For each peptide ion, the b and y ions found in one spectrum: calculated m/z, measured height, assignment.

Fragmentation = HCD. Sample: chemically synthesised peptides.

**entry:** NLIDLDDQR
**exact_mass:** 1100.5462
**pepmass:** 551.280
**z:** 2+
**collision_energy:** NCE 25
peak	mass	Relative	assignment
1	175.119	3	y1
2	228.134	64	b2
3	303.178	11	y2
4	323.661	1	y5^2+
5	341.218	32	b3
6	418.204	4	y3
7	437.717	6	y7^2+
8	456.245	6	b4
9	494.259	2	y8^2+
10	533.231	14	y4
11	569.329	1	b5
12	646.315	19	y5
13	684.356	1	b6
14	761.342	97	y6
15	874.427	100	y7
16	987.511	1	y8
$$$$

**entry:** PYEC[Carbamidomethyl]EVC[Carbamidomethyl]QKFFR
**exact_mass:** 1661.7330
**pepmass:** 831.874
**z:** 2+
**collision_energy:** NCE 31
peak	mass	Relative	assignment
1	175.119	23	y1
2	261.123	68	b2
3	322.187	26	y2
4	390.166	51	b3
5	443.224	1	y6^2+
6	469.256	42	y3
7	492.758	3	y7^2+
8	550.197	18	b4
9	597.351	24	y4
10	637.294	32	y9^2+
11	679.239	24	b5
12	701.816	45	y10^2+
13	725.409	24	y5
14	778.308	16	b6
15	783.347	65	y11^2+
16	885.440	100	y6
17	938.338	3	b7
18	984.508	71	y7
19	1066.397	3	b8
20	1113.551	46	y8
21	1194.492	5	b9
22	1273.582	86	y9
23	1341.560	3	b10
24	1402.624	81	y10
25	1488.629	4	b11
26	1565.688	22	y11
$$$$

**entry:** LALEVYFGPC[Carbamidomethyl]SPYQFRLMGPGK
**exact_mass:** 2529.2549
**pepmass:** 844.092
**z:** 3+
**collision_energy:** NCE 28
peak	mass	Relative	assignment
1	147.113	5	y1
2	185.128	33	b2
3	245.128	2	y5^2+
4	298.213	17	b3
5	301.187	9	y3
6	358.208	13	y4
7	427.255	24	b4
8	489.249	3	y5
9	526.324	12	b5
10	689.387	3	b6
11	690.858	4	y12^2+
12	758.434	7	y7
13	819.400	47	y14^2+
14	836.455	4	b7
15	847.911	100	y15^2+
16	921.445	67	y16^2+
17	1002.977	86	y17^2+
18	1052.511	37	y18^2+
19	1117.032	21	y19^2+
20	1173.574	10	y20^2+
21	1293.677	11	y11
22	1380.709	4	y12
$$$$

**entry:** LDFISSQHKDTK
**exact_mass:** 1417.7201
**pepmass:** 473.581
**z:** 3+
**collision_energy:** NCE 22
peak	mass	Relative	assignment
1	147.113	5	y1
2	229.118	31	b2
3	248.160	15	y2
4	376.187	9	b3
5	422.220	4	y7^2+
6	464.730	7	b8^2+
7	465.736	34	y8^2+
8	522.278	26	y9^2+
9	586.291	16	b10^2+
10	595.812	100	y10^2+
11	628.341	2	y5
12	636.815	3	b11^2+
13	653.325	62	y11^2+
14	930.464	2	y8
$$$$

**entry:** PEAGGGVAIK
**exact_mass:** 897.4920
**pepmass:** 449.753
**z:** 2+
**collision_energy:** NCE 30
peak	mass	Relative	assignment
1	147.113	53	y1
2	227.103	66	b2
3	260.197	16	y2
4	298.140	16	b3
5	331.234	14	y3
6	568.273	10	b7
7	601.367	24	y7
8	639.310	15	b8
9	672.404	100	y8
10	752.394	8	b9
11	801.446	57	y9
$$$$

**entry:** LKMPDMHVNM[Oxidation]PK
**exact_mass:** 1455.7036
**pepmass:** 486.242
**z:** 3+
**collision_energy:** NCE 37
peak	mass	Relative	assignment
1	147.113	61	y1
2	242.186	39	b2
3	244.166	100	y2
4	371.189	44	y6^2+
5	373.227	28	b3
6	391.201	16	y3
7	436.710	35	y7^2+
8	494.223	18	y8^2+
9	505.244	45	y4
10	542.749	66	y9^2+
11	604.312	61	y5
12	608.270	16	y10^2+
13	741.371	38	y6
14	872.412	19	y7
15	987.439	17	y8
16	1084.491	12	y9
$$$$

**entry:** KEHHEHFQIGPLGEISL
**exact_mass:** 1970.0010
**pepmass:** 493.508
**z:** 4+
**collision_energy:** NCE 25
peak	mass	Relative	assignment
1	110.071	1	imm(H)
2	132.102	27	y1
3	219.134	42	y2
4	258.145	1	b2
5	332.218	2	y3
6	358.502	3	b8^3+
7	395.204	1	b3
8	396.197	1	b9^3+
9	399.686	1	b6^2+
10	415.204	7	b10^3+
11	447.555	3	b11^3+
12	473.220	1	b7^2+
13	485.249	3	b12^3+
14	504.257	8	b13^3+
15	532.263	1	b4
16	537.249	11	b8^2+
17	547.271	10	b14^3+
18	584.965	1	b15^3+
19	593.791	4	b9^2+
20	613.976	15	b16^3+
21	614.976	1	y16^3+
22	622.302	19	b10^2+
23	631.366	1	y6
24	670.828	2	b11^2+
25	727.370	21	b12^2+
26	755.881	27	b13^2+
27	785.440	1	y8
28	820.402	100	b14^2+
29	876.944	4	b15^2+
30	1186.575	1	b9
$$$$

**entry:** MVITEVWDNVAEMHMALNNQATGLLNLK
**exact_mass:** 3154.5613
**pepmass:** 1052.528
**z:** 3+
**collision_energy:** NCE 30
peak	mass	Relative	assignment
1	147.113	10	y1
2	231.116	100	b2
3	260.197	11	y2
4	344.200	18	b3
5	374.240	11	y3
6	445.248	9	b4
7	487.324	11	y4
8	574.291	12	b5
9	657.429	11	y6
10	758.477	11	y7
11	829.514	9	y8
12	949.485	9	y17^2+
13	1034.537	24	y19^2+
14	1071.616	10	y10
15	1091.559	12	y20^2+
16	1149.073	12	y21^2+
17	1242.112	38	y22^2+
18	1291.646	13	y23^2+
19	1356.168	10	y24^2+
20	1369.780	13	y13
$$$$

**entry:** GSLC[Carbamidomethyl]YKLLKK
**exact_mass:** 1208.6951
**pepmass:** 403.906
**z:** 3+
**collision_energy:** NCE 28
peak	mass	Relative	assignment
1	145.061	17	b2
2	147.113	25	y1
3	194.650	1	y3^2+
4	251.192	1	y4^2+
5	258.145	1	b3
6	275.208	10	y2
7	315.239	1	y5^2+
8	388.292	9	y3
9	396.771	10	y6^2+
10	418.175	1	b4
11	476.786	100	y7^2+
12	501.376	14	y4
13	532.302	2	b9^2+
14	533.328	83	y8^2+
15	576.844	10	y9^2+
16	581.239	1	b5
17	629.471	9	y5
18	792.534	15	y6
19	822.418	1	b7
20	952.565	7	y7
$$$$

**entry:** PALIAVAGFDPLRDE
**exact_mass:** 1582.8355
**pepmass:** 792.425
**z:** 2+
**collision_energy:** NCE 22
peak	mass	Relative	assignment
1	148.060	1	y1
2	169.097	19	b2
3	263.087	3	y2
4	282.181	52	b3
5	395.265	47	b4
6	419.188	10	y3
7	466.302	68	b5
8	532.273	1	y4
9	565.371	75	b6
10	629.325	62	y5
11	636.408	76	b7
12	651.838	1	y12^2+
13	661.385	38	b13^2+
14	693.429	17	b8
15	708.380	5	y13^2+
16	718.898	17	b14^2+
17	744.352	28	y6
18	840.498	15	b9
19	891.421	21	y7
20	948.442	100	y8
21	955.525	30	b10
22	1019.479	84	y9
23	1118.548	39	y10
24	1165.662	4	b12
25	1189.585	50	y11
26	1302.669	15	y12
27	1321.763	2	b13
28	1415.753	6	y13
29	1486.790	1	y14
$$$$